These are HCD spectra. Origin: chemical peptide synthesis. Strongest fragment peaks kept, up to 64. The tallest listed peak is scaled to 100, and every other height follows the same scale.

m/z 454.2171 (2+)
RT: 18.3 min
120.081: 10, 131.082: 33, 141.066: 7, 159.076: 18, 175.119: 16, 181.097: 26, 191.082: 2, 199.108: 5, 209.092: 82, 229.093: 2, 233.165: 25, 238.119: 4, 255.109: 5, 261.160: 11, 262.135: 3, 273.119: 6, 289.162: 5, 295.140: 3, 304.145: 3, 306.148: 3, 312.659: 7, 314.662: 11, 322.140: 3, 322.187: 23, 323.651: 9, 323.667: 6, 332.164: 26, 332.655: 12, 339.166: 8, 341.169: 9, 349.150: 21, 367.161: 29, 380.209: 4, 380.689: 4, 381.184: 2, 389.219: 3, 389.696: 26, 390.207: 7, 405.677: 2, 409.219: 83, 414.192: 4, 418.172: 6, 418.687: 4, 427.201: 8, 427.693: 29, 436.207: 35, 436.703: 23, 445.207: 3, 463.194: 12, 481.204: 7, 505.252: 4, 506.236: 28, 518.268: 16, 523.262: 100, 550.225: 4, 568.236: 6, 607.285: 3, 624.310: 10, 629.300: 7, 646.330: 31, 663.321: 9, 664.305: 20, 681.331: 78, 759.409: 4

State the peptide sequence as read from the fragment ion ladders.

Precursor neutral mass is 906.420 Da (m/z 454.2171, charge state 2+).

y ladder, read from the C-terminal end, beginning with water plus a proton (19.018):
y1 175.119: +156.101 = R
y2 322.187: +147.068 = F
y3 409.219: +87.032 = S
y4 523.262: +114.043 = N
y5 624.310: +101.048 = T
y6 681.331: +57.021 = G
End of the y ladder to MH+: 226.10 = tentatively E + P, order unknown

Together the steps give [gap 226.10]GTNSFR, with each open stretch written as its mass.

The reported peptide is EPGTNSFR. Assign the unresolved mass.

- EP: calculated 226.095, observed 226.10
Peptide mass: 906.420 Da (calculated).

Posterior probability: 99%
Peak assignments:
175.119 y1
322.187 y2
409.219 y3
523.262 y4
262.135 y4 2+
624.310 y5
312.659 y5 2+
681.331 y6
341.169 y6 2+
389.696 y7 2+
505.252 y4-H2O
506.236 y4-NH3
607.285 y5-NH3
304.145 y5-NH3 2+
663.321 y6-H2O
664.305 y6-NH3
332.164 y6-H2O 2+
332.655 y6-NH3 2+
380.689 y7-H2O 2+
381.184 y7-NH3 2+
209.092 b2-H2O
367.161 b4-H2O
481.204 b5-H2O
568.236 b6-H2O
199.108 a2
445.207 parent-H2O 2+
131.082 internal GT-CO
141.066 internal GT-H2O
159.076 internal GT
255.109 internal GTN-H2O
273.119 internal GTN
349.150 internal NSF
120.081 immonium F
Likely also present: FLQQTGGR [z=2] - b2 261.160, y3 289.162, b3 389.219, y4 390.207, y5 518.268, y6 646.330, y7 759.409